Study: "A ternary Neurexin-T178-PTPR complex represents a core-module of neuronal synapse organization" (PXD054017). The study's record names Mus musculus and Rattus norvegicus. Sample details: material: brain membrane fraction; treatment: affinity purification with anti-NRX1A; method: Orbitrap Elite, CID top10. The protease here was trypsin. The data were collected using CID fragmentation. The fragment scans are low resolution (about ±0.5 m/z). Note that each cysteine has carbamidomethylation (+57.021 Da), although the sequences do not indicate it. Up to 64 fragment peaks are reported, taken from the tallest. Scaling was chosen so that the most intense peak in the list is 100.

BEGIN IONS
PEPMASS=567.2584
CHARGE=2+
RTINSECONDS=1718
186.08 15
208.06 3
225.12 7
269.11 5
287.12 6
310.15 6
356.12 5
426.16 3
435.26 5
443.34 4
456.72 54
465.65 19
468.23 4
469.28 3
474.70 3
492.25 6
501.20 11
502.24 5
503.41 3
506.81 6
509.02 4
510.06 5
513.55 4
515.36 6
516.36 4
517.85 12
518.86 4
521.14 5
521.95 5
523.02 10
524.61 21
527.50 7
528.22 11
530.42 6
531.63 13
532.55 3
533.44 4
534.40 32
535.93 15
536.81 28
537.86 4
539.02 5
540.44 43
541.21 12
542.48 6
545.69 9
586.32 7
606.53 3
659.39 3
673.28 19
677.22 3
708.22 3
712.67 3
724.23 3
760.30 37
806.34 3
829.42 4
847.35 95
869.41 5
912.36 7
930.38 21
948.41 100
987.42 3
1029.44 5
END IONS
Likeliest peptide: NATSSSEFYK
How sure: near certain
Mods: none
Calculated monoisotopic mass: 1132.5037 Da
Cleavages seen: 8 of 9
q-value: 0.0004
From protein: Angiomotin (Amot, Q8VHG2)
Residues: 211-220
Protein's organism: Mus musculus
Stretches of unproven order: N1-A2
Assigned peaks: y8 = 948.41, y7 = 847.35, y6 = 760.30, y8-18 = 930.38, y8-18^2 = 465.65, y5 = 673.28, b2 = 186.08, y9-18^2 = 501.20, y4 = 586.32, b3 = 287.12, y2 = 310.15, b3-18 = 269.11, b4-18 = 356.12, y7-18 = 829.42, y8^2 = 474.70, b9 = 987.42, b8-18 = 806.34, b7 = 677.22